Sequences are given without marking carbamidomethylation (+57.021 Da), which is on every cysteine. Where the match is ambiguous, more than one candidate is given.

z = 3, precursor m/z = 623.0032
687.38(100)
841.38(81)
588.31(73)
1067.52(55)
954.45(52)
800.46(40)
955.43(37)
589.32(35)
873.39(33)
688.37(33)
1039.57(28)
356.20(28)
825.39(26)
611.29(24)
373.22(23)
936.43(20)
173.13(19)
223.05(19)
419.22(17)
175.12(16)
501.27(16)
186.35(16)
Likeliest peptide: EIDRDPDLLIVSQPTR
Confidence: high
Next best: none close
Modified residues: none; Matched intensity: 64%; From protein: Sugar ABC transporter, ATP-binding protein (SPD_0740, A0A0H2ZMV7); Location: 417-432; Measured neutral mass: 1865.988 Da
Peak labels:
175.12	y1
356.20	y3-NH3
373.22	y3
501.27	y4
588.31	y5
687.38	y6
800.46	y7
841.38	b7
936.43	b8-H2O
954.45	b8
1067.52	b9

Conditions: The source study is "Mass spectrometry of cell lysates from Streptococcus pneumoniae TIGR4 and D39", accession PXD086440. Species listed for the study: Streptococcus pneumoniae TIGR4 and Streptococcus pneumoniae D39. Sample conditions: strain: TIGR4; genotype: wild type; material: cell lysate; extract: size-exclusion fractions 4-5, >10 kDa, SDS-PAGE band. Proteins were subjected to digestion with trypsin. Acquisition was done on Q Exactive HF.